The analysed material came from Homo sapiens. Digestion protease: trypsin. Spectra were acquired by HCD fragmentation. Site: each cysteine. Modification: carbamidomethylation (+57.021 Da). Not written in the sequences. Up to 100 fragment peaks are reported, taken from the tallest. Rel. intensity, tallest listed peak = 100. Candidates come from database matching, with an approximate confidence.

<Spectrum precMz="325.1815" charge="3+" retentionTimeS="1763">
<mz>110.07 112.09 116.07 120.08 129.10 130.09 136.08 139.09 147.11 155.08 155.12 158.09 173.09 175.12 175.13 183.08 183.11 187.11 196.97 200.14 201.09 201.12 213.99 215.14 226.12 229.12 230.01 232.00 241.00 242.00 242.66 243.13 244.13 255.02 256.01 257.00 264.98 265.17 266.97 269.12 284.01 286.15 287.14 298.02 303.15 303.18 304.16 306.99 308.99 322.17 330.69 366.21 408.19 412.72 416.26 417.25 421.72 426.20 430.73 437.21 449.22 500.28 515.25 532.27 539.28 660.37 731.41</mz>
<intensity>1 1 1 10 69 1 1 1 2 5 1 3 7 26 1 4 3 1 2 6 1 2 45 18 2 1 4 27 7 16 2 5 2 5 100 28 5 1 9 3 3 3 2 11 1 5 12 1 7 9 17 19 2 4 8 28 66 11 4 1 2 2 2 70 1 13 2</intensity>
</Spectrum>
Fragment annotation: 112.09 (imm. R-17) | 158.09 (y1-17) | 173.09 (int. EA-28) | 175.12 (y1) | 183.08 (int. EA-18) | 200.14 (int. AK) | 201.09 (int. EA) | 201.12 (int. DL-28) | 215.14 (a2) | 229.12 (int. DL) | 243.13 (b2) | 244.13 (int. KD) | 286.15 (y2-18) | 287.14 (y2-17) | 304.16 (y2) | 322.17 (y5-17^2+) | 330.69 (y5^2+) | 366.21 (y6^2+) | 417.25 (y3) | 421.72 (y7-18^2+) | 430.73 (y7^2+) | 515.25 (y4-17) | 532.27 (y4) | 539.28 (b5-18) | 660.37 (y5) | 731.41 (y6)
Likeliest peptide: LEAKDLER [99%]
Theoretical neutral mass: 972.5240 Da
Error: -1.4 ppm
Share of listed intensity explained: 44%
Protein: Dynein axonemal intermediate chain 7 (DNAI7, Q6TDU7)
Protein's organism: Homo sapiens
Measured neutral mass: 972.523 Da
Order not fixed by the main ion series: none